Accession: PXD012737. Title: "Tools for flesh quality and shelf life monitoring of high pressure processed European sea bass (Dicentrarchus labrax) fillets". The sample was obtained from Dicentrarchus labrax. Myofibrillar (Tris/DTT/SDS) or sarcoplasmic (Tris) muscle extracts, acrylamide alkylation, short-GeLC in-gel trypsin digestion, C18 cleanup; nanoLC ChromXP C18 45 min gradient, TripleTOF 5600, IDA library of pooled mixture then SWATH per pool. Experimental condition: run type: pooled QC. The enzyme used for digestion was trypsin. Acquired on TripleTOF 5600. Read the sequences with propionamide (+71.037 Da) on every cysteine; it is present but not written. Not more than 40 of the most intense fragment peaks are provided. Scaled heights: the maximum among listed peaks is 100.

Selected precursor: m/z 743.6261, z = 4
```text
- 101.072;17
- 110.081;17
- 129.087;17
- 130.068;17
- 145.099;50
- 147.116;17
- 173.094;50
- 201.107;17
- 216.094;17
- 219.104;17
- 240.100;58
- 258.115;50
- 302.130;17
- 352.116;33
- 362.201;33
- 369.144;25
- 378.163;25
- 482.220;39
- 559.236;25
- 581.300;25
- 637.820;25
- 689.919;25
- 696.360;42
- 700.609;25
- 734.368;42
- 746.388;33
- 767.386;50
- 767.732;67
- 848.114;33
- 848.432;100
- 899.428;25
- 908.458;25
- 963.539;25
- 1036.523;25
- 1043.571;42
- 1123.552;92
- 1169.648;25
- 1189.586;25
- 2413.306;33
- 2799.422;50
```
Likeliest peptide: TAEQELVDASERVGLLHSQNTSLMNTK
Match probability: 0.90
Other candidates: n/a
PTMs: none
Molecular formula: C123H207N37O46S
Calculated monoisotopic mass: 2970.4717 Da
Backbone bonds with an ion: 11 of 26
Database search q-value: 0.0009
Order not fixed by the main ion series: T1-A2, D8-H17, N20-M24, N25-T26
Fragment ions:
ion	m/z
Imm-Q	101.07
a2	145.10
y1	147.12
b2	173.09
b3	302.13
y3	362.20
b5	559.24
y25++++	700.61
y20+++	734.37
y21+++	767.39
y23+++	848.11
y8	908.46
y9	1036.52
y10	1123.55
y22	2413.31
y25	2799.42